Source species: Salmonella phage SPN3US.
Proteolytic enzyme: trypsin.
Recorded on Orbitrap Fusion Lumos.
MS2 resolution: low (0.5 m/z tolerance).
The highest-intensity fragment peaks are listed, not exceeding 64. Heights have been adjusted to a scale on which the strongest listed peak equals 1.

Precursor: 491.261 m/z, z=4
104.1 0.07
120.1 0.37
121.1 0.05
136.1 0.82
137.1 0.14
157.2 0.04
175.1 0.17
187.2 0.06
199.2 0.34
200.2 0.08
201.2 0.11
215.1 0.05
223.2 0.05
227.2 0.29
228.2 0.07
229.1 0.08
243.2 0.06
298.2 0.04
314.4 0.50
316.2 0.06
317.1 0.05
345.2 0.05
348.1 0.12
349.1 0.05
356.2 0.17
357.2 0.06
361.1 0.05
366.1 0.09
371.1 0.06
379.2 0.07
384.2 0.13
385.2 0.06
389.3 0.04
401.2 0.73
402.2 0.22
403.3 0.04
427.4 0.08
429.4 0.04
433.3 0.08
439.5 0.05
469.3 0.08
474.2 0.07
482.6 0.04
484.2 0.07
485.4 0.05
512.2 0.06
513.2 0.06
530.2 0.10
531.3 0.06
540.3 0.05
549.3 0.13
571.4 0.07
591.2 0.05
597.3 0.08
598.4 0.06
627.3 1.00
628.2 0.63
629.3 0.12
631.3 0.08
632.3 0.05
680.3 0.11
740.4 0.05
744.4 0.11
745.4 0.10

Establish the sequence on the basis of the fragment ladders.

Given a precursor m/z of 491.261 and a charge of 4+, the neutral mass equals 1961.015 Da.

Here is the y series, read from the C-terminus and starting from water plus a proton (19.018):
y1 175.1: +156.1 = R
y3 401.2: +226.1 = a gap that fits E + P, or L/I + L/I (order open)
y4 530.2: +129.0 = E
y5 627.3: +97.1 = P
y6 740.4: +113.1 = L/I
The last y ion falls 1221.6 short of MH+, which corresponds to a stretch that the mass alone does not identify

b series | from N-terminus | start H+ (1.007):
b2 227.2: +226.2 = a gap that fits E + P, or L/I + L/I (order open)
b3 356.2: +129.0 = E
b4 469.3: +113.1 = L/I
b5 540.3: +71.0 = A
b6 597.3: +57.0 = G
b7 744.4: +147.1 = F

Across the two ladders, b 744.4 to the complement of y 740.4: 478.2 = a stretch that the mass alone does not identify

What the steps support is [226.2]ELAGF[478.2]LPE[226.1]R; they leave the rest open. Leu and Ile weigh the same, so both are written L.

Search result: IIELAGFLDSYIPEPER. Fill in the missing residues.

226.2: II, 226.168 by calculation
478.2: LDSY, 478.206 by calculation
226.1: PE, 226.095 by calculation
The whole peptide comes to 1961.015 Da, against 1961.015 measured.

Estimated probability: 0.99
Ion assignments:
| m/z | ion |
|---|---|
| 120.1 | imm. F |
| 136.1 | imm. Y |
| 175.1 | y1+ |
| 199.2 | a2+ |
| 201.2 | y3++ |
| 227.2 | b2+ |
| 314.4 | y5++ |
| 356.2 | b3+ |
| 357.2 | b3+ iso1 |
| 384.2 | y3-NH3+ |
| 401.2 | y3+ |
| 402.2 | y3+ iso1 |
| 469.3 | b4+ |
| 530.2 | y4+ |
| 540.3 | b5+ |
| 597.3 | b6+ |
| 627.3 | y5+ |
| 740.4 | y6+ |
| 744.4 | b7+ |